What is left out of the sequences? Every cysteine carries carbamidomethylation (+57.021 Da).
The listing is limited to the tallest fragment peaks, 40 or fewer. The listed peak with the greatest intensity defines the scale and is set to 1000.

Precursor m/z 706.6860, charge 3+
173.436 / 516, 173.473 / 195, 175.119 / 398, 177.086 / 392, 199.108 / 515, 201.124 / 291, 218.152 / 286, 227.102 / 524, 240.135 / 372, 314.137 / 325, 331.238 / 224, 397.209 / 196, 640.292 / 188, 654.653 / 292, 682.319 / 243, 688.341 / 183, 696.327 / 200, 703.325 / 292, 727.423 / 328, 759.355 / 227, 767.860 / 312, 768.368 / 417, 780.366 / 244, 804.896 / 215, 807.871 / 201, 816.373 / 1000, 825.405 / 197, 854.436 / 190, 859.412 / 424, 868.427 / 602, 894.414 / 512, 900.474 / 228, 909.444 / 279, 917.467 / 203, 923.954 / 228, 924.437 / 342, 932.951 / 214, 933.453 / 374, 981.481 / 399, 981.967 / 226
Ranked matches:
  GVPESLASGEGAGAGLPALDLAK + a calcium ion in place of two protons (+37.947 Da) (site open) (prob. 40%)
Peak annotations: 201.124 [y2-NH3]; 218.152 [y2]; 314.137 [internal PES]; 331.238 [y3]; 397.209 [internal PALD]; 654.653 [y21+++]; 727.423 [y7]; 759.355 [y17-H2O++]; 768.368 [y17++]; 859.412 [y19-H2O++]; 868.427 [y19++]; 923.954 [y20-H2O++]; 924.437 [y20-NH3++]; 932.951 [y20++]; 933.453 [y20++ iso1]; 981.481 [y21++]

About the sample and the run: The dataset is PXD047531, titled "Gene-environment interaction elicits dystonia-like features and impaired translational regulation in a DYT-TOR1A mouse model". The analysed material came from Mus musculus. Conditions of this sample: material: cerebral cortex; treatment: naive (no nerve injury); fraction: 5. Proteolysis: trypsin. Instrument: Orbitrap Fusion, HCD.